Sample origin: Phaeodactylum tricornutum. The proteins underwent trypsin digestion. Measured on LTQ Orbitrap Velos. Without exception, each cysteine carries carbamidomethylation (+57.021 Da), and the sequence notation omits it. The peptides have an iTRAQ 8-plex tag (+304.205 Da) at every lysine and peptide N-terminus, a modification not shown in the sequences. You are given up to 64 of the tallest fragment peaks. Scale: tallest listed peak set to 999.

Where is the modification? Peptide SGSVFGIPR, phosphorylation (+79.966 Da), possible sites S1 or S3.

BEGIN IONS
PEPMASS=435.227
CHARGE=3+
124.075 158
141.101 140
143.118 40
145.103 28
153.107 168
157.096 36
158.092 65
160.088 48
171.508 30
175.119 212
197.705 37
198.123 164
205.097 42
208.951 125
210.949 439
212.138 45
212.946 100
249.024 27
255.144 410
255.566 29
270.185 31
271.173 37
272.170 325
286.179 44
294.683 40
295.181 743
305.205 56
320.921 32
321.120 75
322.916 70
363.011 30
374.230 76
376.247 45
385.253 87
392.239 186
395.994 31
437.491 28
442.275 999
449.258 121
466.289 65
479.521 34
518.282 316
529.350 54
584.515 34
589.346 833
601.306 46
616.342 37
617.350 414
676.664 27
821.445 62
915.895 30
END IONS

Take b1 at 392.239 and b2 at 449.258: this evidence fits S3 and not S1. The modification is assigned to S3: SGS(+79.97)VFGIPR.

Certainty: 99%
Marked peaks:
  158.092 y1-NH3
  175.119 y1
  205.097 internal FG
  255.144 y2-NH3
  272.170 y2
  295.181 y5^2
  385.253 y3
  392.239 b1
  442.275 y4
  449.258 b2
  518.282 b3-H3PO4
  589.346 y5
  617.350 b4-H3PO4
  821.445 b6-H3PO4